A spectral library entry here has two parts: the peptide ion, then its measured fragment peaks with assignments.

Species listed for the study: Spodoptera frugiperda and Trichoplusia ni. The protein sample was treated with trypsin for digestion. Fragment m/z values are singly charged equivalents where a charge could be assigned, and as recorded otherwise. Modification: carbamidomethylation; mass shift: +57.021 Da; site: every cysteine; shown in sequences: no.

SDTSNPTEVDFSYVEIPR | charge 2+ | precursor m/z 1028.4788
1. 157.061, 2
2. 171.077, 2 = internal-TS-18
3. 171.113, 2 = internal-PT-28
4. 175.119, 2 = y1
5. 181.097, 2 = internal-PT-18
6. 189.087, 1 = internal-TS
7. 199.108, 2 = internal-PT
8. 202.083, 1 = internal-SN
9. 203.067, 5 = b2
10. 212.103, 1 = internal-NP
11. 231.098, 1 = internal-TE
12. 255.145, 3 = y2-17
13. 258.110, 1
14. 272.172, 16 = y2
15. 285.120, 2 = internal-TSN-18
16. 286.103, 4 = b3-18
17. 303.130, 2 = internal-TSN
18. 304.114, 6 = b3
19. 310.140, 5 = internal-PTE-18
20. 328.151, 6 = internal-PTE
21. 355.125, 4
22. 356.108, 2
23. 369.105, 1
24. 373.136, 5 = b4-18
25. 385.256, 9 = y3
26. 399.226, 1
27. 424.140, 1
28. 425.129, 3
29. 427.221, 4 = internal-PTEV
30. 442.145, 3
31. 452.140, 2
32. 469.169, 2
33. 470.153, 4
34. 487.179, 4 = b5-18
35. 488.165, 2 = b5-17
36. 505.190, 2 = b5
37. 514.301, 7 = y4
38. 542.246, 4 = internal-PTEVD
39. 612.265, 1
40. 613.368, 7 = y5
41. 668.255, 3
42. 686.267, 1 = b7-17
43. 741.307, 1
44. 776.428, 8 = y6
45. 776.888, 2
46. 797.302, 2
47. 814.321, 3 = b8-18
48. 863.463, 16 = y7
49. 913.384, 1 = b9-18
50. 1010.533, 33 = y8
51. 1107.536, 2
52. 1125.559, 52 = y9
53. 1167.524, 1
54. 1224.628, 45 = y10
55. 1335.661, 5 = y11-18
56. 1353.669, 24 = y11
57. 1436.714, 2 = y12-18
58. 1454.717, 19 = y12
59. 1464.706, 2
60. 1533.764, 11 = y13-18
61. 1551.771, 100 = y13
62. 1648.786, 1 = y14-17
63. 1665.809, 7 = y14
64. 1752.835, 2 = y15
Confidence in the match: 0.99

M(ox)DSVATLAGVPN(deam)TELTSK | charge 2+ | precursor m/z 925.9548
1. 124.428, 4
2. 124.510, 4
3. 147.113, 5 = y1
4. 172.761, 5
5. 178.210, 23
6. 188.662, 6
7. 195.838, 6
8. 231.065, 6
9. 263.069, 35 = b2
10. 332.089, 9 = b3-18
11. 335.192, 8 = y3
12. 350.101, 14 = b3
13. 416.217, 10
14. 431.159, 7 = b4-18
15. 448.281, 10 = y4
16. 530.264, 20
17. 678.366, 11 = y6
18. 730.335, 13
19. 780.360, 10
20. 890.445, 100 = y8
21. 908.446, 10
22. 909.428, 14
23. 979.564, 8
24. 1046.533, 60 = y10
25. 1117.582, 40 = y11
26. 1230.661, 8 = y12
27. 1310.712, 8
28. 1331.734, 8
29. 1402.719, 10
30. 1625.364, 7
31. 1819.311, 7
Confidence in the match: 0.98